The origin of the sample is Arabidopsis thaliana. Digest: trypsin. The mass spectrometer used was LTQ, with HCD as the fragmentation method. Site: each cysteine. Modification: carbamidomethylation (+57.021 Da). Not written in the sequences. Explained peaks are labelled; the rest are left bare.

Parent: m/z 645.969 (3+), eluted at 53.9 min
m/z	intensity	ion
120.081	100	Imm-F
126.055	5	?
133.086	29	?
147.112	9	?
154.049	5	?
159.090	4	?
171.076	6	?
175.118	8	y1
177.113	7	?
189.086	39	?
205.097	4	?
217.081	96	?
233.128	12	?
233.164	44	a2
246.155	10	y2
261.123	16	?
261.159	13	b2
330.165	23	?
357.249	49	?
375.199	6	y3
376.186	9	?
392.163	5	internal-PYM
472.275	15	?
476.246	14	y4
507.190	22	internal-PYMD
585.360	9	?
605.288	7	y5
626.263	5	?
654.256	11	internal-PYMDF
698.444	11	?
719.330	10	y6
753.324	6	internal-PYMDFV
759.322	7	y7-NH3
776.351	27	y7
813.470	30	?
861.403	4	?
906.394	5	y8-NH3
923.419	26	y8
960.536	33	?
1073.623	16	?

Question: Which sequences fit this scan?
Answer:
#1 FLPYMDFVFGNETEAR 99%

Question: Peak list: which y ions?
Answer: y1, y2, y3, y4, y5, y6, y7 and y8.

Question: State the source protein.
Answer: Adenosine kinase 2 (ADK2, Q9LZG0), residues 213 to 228 (not unique: other genes encoding it, 3).